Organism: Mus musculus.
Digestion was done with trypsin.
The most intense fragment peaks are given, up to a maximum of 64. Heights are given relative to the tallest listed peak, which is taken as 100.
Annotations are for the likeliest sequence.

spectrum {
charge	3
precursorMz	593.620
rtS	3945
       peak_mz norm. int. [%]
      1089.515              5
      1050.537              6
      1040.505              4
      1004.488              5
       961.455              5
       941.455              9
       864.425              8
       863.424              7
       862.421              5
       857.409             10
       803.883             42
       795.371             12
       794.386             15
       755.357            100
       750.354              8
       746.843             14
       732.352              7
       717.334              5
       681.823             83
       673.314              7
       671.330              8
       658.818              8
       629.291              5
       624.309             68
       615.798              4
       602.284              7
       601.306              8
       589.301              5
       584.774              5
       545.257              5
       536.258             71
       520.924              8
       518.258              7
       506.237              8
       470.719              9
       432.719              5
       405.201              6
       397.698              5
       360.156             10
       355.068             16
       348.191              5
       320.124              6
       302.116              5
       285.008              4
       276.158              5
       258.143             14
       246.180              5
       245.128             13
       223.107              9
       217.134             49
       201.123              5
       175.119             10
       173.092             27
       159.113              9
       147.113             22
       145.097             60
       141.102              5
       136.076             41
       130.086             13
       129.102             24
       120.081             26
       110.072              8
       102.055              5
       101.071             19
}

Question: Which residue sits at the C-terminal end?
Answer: Lysine, i.e. K.

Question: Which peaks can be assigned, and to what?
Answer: imm(Q) 101.07, imm(F) 120.08, y1-18 129.10, y1-17 130.09, a2 145.10, y1 147.11, b2 173.09, internal PF-28 217.13, internal PF 245.13, y2-18 258.14, y2 276.16, internal PFD 360.16, internal FDSR 506.24, y4 518.26, y13^3 536.26, y10-17^2 615.80, y10^2 624.31, y5-17 629.29, y11-17^2 673.31, y11^2 681.82, y12-17^2 746.84, internal PFDSRF 750.35, y12^2 755.36, y13-17^2 795.37, y13^2 803.88, y7 857.41, y8 1004.49

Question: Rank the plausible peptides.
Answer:
  TAPFDSRFPNQNQT[Formyl]K (0.90)